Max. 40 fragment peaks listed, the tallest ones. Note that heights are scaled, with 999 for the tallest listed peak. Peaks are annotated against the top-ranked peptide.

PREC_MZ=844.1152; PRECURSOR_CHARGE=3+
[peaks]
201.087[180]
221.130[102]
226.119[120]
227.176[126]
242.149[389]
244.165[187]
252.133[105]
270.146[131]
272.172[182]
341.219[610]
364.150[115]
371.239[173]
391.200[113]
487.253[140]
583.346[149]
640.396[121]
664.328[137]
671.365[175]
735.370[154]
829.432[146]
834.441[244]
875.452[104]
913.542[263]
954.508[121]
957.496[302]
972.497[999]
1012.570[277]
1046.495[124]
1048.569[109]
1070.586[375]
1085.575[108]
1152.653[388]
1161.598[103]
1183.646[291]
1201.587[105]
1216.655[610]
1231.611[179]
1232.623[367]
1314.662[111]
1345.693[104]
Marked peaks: 664.328: y5, 735.370: y6 +A, 834.441: y7 +V, 1048.569: y9 +TI, 1216.655: y11 +PA, 640.396: b6, 954.508: b9 +ENA, 1201.587: b11 +C[Carbamidomethyl]S, 1314.662: b12 +I, 671.365: y6-CH4SO, 1152.653: y11-CH4SO
Sequences that fit:
- GLKEVIENAC[Carbamidomethyl]SIPATIVAIQEM[Oxidation]K (probable)
Mods: carbamidomethylation on C10 and oxidation on M22
Molecular formula: C109H188N28O36S2
Precursor mass error: +2.2 ppm
Intensity explained: 26%
Backbone bonds with an ion: 8 of 22
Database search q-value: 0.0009
Protein: Phycobiliprotein ApcE (apcE, O68973)
Measured neutral mass: 2529.324 Da
Residues whose order the peaks leave open: G1-I6, E7-A9, C10-S11, P13-A14, T15-I16, I19-K23

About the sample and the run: The study's record names Synechococcus sp. and Picosynechococcus sp. PCC 7002. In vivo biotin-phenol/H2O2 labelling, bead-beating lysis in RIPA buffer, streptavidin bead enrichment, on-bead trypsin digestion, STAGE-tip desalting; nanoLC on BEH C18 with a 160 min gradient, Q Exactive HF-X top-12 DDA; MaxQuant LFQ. Experimental condition: strain: PCC 7002; material: cells; medium: A+ medium, 37 °C, continuous light; treatment: biotin-phenol 2.5 mM 30 min then H2O2 10 mM 1 min (APEX2 labelling); extract: streptavidin enrichment of biotinylated proteins, on-bead trypsin digest. Digestion enzyme: trypsin. Instrument used: Q Exactive HF-X. Peaks come from MaxQuant's processed lists, in which most multiply charged fragments are given as 1+.